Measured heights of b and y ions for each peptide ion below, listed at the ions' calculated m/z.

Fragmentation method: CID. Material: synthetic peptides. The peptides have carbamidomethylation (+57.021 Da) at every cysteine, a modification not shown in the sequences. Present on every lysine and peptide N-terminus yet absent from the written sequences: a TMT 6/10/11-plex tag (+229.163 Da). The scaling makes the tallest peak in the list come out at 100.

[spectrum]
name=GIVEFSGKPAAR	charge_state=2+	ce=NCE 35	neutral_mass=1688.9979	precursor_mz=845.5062
      m/z    I(rel)     label
  287.192        30       b1+
  317.193         7       y3+
  400.276        60       b2+
  414.246        36       y4+
  458.282         2      y7++
  499.344        46       b3+
  531.817        17      y8++
  596.338         6      y9++
  628.387        88       b4+
  638.887        44      b8++
  645.872        12     y10++
  687.413         4      b9++
  702.414        11     y11++
  722.932        18     b10++
  758.450        49     b11++
  771.504        12       y5+
  775.455        32       b5+
  828.525        56       y6+
  862.487        18       b6+
  915.557        50       y7+
  919.509         7       b7+
 1062.626       100       y8+
 1191.668        71       y9+
 1276.767        47       b8+
 1290.737        70      y10+
 1373.819         1       b9+
 1403.821        12      y11+
 1444.856         8      b10+
 1515.894        31      b11+

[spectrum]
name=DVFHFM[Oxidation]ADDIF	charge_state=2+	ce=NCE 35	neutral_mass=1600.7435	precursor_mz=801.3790
      m/z    I(rel)     label
  345.197         2       b1+
  438.234         2      b5++
  444.266         2       b2+
  506.216         1      y8++
  511.752         9      b6++
  547.271         8      b7++
  579.750         1      y9++
  580.261         2       y5+
  591.334        17       b3+
  604.784        23      b8++
  629.284         1     y10++
  662.297       100      b9++
  718.840        99     b10++
  727.297        14       y6+
  728.393        13       b4+
  874.365         2       y7+
  875.461         7       b5+
 1011.424         2       y8+
 1022.497         3       b6+
 1158.492         1       y9+
 1208.561         1       b8+
 1257.561         1      y10+
 1323.588         1       b9+

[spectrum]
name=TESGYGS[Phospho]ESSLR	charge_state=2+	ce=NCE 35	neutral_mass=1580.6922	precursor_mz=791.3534
      m/z    I(rel)     label
  288.203         4       y2+
  331.218         5       b1+
  375.235         4       y3+
  460.260        15       b2+
  462.267        15       y4+
  489.700         3      y8++
  518.211         2      y9++
  547.292         8       b3+
  561.727         3     y10++
  591.310        24       y5+
  604.314         7       b4+
  626.248         4     y11++
  758.308       100       y6+
  767.377        17       b5+
  815.329         2       y7+
  824.399         3       b6+
  978.393         4       y8+
 1035.414         5       y9+
 1120.440         3       b8+
 1122.446         6      y10+
 1207.472         4       b9+
 1294.504         1      b10+
 1407.588         5      b11+

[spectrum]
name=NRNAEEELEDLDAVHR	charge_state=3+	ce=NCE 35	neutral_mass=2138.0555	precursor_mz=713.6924
      m/z    I(rel)     label
  250.661         3      b2++
  307.682         1      b3++
  312.178         4       y2+
  343.201         4      b4++
  344.213         4       b1+
  407.722        10      b5++
  411.246         4       y3+
  413.214         1      y7++
  472.243        27      b6++
  477.736        18      y8++
  482.283        58       y4+
  500.314         1       b2+
  534.278         4      y9++
  536.765        52      b7++
  593.307        15      b8++
  597.310        18       y5+
  598.799         8     y10++
  614.357         6       b3+
  657.828        37      b9++
  663.320         7     y11++
  685.394        31       b4+
  715.341         4     b10++
  763.360         1     y13++
  771.883         7     b11++
  814.437         6       b5+
  820.382        13     y14++
  825.421        17       y7+
  829.397       100     b12++
  864.916        27     b13++
  898.432         6     y15++
  914.450        17     b14++
  943.479         3       b6+
  954.464        18       y8+
  982.979        25     b15++
 1067.548        11       y9+
 1072.522        15       b7+
 1185.606         3       b8+
 1196.591         7      y10+
 1314.649         3       b9+
 1325.633         1      y11+

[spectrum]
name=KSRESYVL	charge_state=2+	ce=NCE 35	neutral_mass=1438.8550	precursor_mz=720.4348
      m/z    I(rel)     label
  231.170         2       y2+
  394.234         2       y3+
  480.306        24      b4++
  481.266        11       y4+
  523.822        22      b5++
  587.428        24       b1+
  605.353        80      b6++
  654.887       100      b7++
  674.460         6       b2+
  766.409         6       y6+
  830.561         1       b3+
  853.441        20       y7+
 1046.636         2       b5+
 1209.699         7       b6+
 1308.768         1       b7+

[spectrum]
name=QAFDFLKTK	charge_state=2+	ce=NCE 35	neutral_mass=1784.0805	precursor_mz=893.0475
      m/z    I(rel)     label
  358.229        23       b1+
  376.276        12       y1+
  429.266        15       b2+
  474.336         8      y4++
  477.323        19       y2+
  547.871        35      y5++
  576.334        12       b3+
  605.384         4      y6++
  654.889        12      b7++
  678.918         8      y7++
  691.361       100       b4+
  705.413         8      b8++
  714.437        69      y8++
  834.581        35       y3+
  838.430        15       b5+
  947.665        19       y4+
  951.514        15       b6+
 1094.734        96       y5+
 1209.761        19       y6+
 1308.772        15       b7+
 1356.829        19       y7+
 1409.819         4       b8+
 1427.866        23       y8+

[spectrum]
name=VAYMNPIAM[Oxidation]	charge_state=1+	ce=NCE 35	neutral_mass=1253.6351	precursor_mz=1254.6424
      m/z    I(rel)     label
  400.276         5       b2+
  447.227         3       y4+
  561.270         1       y5+
  563.339        14       b3+
  694.380        22       b4+
  808.422        76       b5+
  855.374         1       y7+
  905.475        10       b6+
  926.411        17       y8+
 1018.559        48       b7+
 1089.596       100       b8+

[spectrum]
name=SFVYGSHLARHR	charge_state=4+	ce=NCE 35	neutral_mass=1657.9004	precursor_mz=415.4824
      m/z    I(rel)     label
  175.119         3       y1+
  263.825         1     y6+++
  292.835         2     y7+++
  312.178         7       y2+
  326.704         1      y5++
  366.197        48     y9+++
  395.233        10      y6++
  399.220        13    y10+++
  438.749         6      y7++
  449.917         2    b10+++
  464.271        32       b2+
  467.260        53      y8++
  468.279        39       y3+
  495.604        12    b11+++
  548.792       100      y9++
  563.339        39       b3+
  598.326         1     y10++
  674.372         1     b10++
  726.402         1       b4+

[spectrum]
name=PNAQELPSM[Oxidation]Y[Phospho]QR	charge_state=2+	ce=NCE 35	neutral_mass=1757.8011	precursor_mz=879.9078
      m/z    I(rel)     label
  441.266        11       b2+
  512.303        11       b3+
  546.207         6       y3+
  624.260         1      y9++
  640.362        21       b4+
  693.243         3       y4+
  716.800         4     y11++
  769.404       100       b5+
  780.275        10       y5+
  882.488        20       b6+
  979.541         3       b7+
  990.411        19       y7+
 1066.573         5       b8+
 1119.454         1       y8+
 1213.608         4       b9+
 1318.550         3      y10+
 1432.593         2      y11+
 1584.697         4      b11+

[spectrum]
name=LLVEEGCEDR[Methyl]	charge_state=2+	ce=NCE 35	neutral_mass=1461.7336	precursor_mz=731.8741
      m/z    I(rel)     label
  304.162        31       y2+
  343.254        47       b1+
  390.153         2      y6++
  433.204         8       y3+
  454.674         3      y7++
  456.338        52       b2+
  504.209         3      y8++
  555.407        53       b3+
  560.751         6      y9++
  593.235         7       y4+
  650.256        68       y5+
  684.449        58       b4+
  779.299        39       y6+
  813.492        58       b5+
  870.513        10       b6+
  908.341        39       y7+
 1007.410        55       y8+
 1030.544        15       b7+
 1120.494        59       y9+
 1159.587        44       b8+
 1274.614       100       b9+

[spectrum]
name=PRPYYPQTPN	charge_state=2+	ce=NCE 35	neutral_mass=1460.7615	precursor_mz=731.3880
      m/z    I(rel)     label
  230.114        27       y2+
  327.223        10       b1+
  331.161        12       y3+
  453.755         3      b5++
  459.220        12       y4+
  483.324         5       b2+
  502.282         7      b6++
  556.273        21       y5+
  566.311        20      b7++
  568.280         4      y9++
  580.377         4       b3+
  616.835       100      b8++
  665.361        38      b9++
  719.336         7       y6+
  743.440         8       b4+
  882.399         1       y7+
  906.503        56       b5+
  979.452         4       y8+
 1003.556         8       b6+
 1131.615        21       b7+
 1232.662        64       b8+